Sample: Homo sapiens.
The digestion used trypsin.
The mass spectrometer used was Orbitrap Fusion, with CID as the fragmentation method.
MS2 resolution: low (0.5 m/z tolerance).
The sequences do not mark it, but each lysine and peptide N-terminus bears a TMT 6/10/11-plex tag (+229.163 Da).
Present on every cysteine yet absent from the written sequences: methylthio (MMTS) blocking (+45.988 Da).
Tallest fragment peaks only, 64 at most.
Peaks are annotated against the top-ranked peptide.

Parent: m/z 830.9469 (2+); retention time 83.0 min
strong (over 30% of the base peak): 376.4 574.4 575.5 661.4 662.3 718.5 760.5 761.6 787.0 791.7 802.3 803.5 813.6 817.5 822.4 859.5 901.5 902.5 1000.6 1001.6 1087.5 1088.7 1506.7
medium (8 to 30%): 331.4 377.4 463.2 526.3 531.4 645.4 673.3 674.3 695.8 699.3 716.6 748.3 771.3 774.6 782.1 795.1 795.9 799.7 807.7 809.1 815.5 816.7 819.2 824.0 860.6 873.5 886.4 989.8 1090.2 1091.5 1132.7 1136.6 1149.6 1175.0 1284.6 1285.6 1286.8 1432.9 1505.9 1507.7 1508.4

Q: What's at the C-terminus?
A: K = lysine.

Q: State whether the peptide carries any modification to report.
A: No modifications to list.

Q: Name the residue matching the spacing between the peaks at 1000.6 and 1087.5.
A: The match is serine (S): gap 86.9, residue mass 87.0.

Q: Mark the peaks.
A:
| m/z | ion |
|---|---|
| 376.4 | y1 |
| 574.4 | y3 |
| 661.4 | y4 |
| 760.5 | y5 |
| 859.5 | y6 |
| 1284.6 | y9 |
| 526.3 | b2 |
| 673.3 | b3 |
| 802.3 | b4 |
| 901.5 | b5 |
| 1000.6 | b6 |
| 1087.5 | b7 |
| 645.4 | a3 |
| 822.4 | precursor-H2O++ |
| 662.3 | y4 M+1 |
| 803.5 | b4 M+1 |
| 860.6 | y6 M+1 |

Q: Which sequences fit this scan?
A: FCFEVVSPTK
Probability correct: 99%

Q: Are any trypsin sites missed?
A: Missed sites: 0.

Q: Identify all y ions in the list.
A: y1, y3, y4, y5, y6 and y9.